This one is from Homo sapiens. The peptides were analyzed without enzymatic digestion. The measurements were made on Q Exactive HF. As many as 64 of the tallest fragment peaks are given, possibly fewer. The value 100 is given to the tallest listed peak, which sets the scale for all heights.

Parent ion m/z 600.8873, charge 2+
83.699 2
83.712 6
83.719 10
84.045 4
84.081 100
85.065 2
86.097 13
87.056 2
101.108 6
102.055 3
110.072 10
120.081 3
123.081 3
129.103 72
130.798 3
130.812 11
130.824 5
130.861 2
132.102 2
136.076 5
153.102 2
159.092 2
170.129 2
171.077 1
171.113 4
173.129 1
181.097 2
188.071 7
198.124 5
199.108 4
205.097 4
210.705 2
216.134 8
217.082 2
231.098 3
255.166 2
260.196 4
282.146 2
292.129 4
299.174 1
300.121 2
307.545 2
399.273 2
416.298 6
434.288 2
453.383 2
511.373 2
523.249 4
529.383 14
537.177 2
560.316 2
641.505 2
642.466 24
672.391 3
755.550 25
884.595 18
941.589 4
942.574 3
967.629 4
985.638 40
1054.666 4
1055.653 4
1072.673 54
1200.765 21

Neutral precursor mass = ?
Neutral mass = 2 × (m/z − 1.00728) = 1199.760 Da.

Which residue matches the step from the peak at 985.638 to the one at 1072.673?
The step is 87.035; serine (S) has residue mass 87.032 and matches it.

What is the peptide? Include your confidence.
KSTELLIRKL
Certainty: confident

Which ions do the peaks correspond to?
ion	m/z
imm(E-H2O)	84.045
imm(K-NH3)	84.081
imm(L/I)	86.097
a1	101.108
imm(E)	102.055
y1	132.102
b2-H2O	198.124
b2-NH3	199.108
b2	216.134
TE internal	231.098
y2	260.196
b3-H2O	299.174
y3-NH3	399.273
y3	416.298
y7-NH3²⁺	434.288
y4-H2O	511.373
y4	529.383
y5	642.466
b6	672.391
y6	755.550
y7	884.595
y8-H2O	967.629
y8	985.638
y9-H2O	1054.666
y9-NH3	1055.653
y9	1072.673
p	1200.765